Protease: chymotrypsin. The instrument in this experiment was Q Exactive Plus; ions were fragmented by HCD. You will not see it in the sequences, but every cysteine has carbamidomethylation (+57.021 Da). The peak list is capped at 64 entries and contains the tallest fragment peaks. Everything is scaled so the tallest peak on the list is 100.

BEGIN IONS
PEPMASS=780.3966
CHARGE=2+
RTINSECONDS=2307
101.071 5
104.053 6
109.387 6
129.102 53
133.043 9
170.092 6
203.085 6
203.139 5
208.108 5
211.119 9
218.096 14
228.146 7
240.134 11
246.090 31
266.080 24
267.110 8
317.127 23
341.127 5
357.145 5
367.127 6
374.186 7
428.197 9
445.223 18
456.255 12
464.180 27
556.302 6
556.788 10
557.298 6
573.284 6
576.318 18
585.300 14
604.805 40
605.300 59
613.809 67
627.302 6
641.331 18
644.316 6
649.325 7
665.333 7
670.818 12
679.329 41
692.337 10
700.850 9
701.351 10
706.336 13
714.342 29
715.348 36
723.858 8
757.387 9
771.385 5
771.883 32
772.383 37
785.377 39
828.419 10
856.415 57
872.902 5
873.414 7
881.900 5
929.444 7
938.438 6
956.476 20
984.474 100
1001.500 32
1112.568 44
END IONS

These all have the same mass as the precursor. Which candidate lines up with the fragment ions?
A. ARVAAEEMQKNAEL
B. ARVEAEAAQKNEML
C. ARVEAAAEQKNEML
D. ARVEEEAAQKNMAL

D

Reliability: 0.99
Labelled peaks: y2 +AL (203.139); y5 +KNM (576.318); b2 +AR (228.146); b4 +VE (456.255); b5 +E (585.300); b6 +E (714.342); b7 +A (785.377); b8 +A (856.415); b9 +Q (984.474); b10 +K (1112.568); b10 2+ (556.788); b11 2+ +N (613.809); b12 2+ +M (679.329); b2-NH3 (211.119); b11-H2O 2+ (604.805); b11-NH3 2+ (605.300); b12-NH3 2+ (670.818); b13-NH3 2+ (706.336); a7 (757.387); a8 (828.419); a9 (956.476); prec-H2O 2+ (771.385); prec-NH3 2+ (771.883); internal MA (203.085); internal NM-CO (218.096); internal NM (246.090); internal NMA (317.127); internal KNM (374.186); internal KNMA (445.223); imm Q (101.071); imm M (104.053); prec-NH3 2+ M+1 (772.383)